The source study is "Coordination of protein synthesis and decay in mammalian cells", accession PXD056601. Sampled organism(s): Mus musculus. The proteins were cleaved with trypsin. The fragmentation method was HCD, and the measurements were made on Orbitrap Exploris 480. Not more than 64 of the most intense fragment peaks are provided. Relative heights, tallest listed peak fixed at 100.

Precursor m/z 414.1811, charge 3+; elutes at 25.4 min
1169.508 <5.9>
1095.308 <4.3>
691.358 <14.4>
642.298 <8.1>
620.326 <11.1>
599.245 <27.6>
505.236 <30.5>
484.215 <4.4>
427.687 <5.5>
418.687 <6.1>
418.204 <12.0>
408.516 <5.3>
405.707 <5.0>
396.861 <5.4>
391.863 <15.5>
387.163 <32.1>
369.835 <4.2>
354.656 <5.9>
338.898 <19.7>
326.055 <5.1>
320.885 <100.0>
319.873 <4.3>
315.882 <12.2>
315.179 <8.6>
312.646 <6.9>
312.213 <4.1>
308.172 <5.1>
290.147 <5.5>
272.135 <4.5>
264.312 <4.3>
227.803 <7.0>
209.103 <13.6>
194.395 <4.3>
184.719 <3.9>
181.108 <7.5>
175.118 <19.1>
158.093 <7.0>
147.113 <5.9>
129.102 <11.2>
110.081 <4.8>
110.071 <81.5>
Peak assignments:
| m/z | ion |
|---|---|
| 175.12 | y1 +R |
| 290.15 | y2 +D |
| 418.20 | y3 +Q |
| 505.24 | y4 +S |
| 642.30 | y5 +H |
| 427.69 | y7++ +PD |
| 272.14 | b2 +DR |
| 387.16 | b3 +D |
| 484.22 | b4 +P |
| 599.25 | b5 +D |
| 158.09 | y1-NH3 |
| 312.65 | y5-H2O++ |
| 418.69 | y7-H2O++ |
| 110.07 | Imm-H |
Peptide: DRDPDHSQDR (99%)
PTMs: none
Elemental formula: C47H73N19O21
Error: -1.1 ppm
Explained intensity: 46%
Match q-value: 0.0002
From protein: Cdc42 effector protein 1 (Cdc42ep1, Q91W92)
Location: 178-187
Order not fixed by the main ion series: D1-R2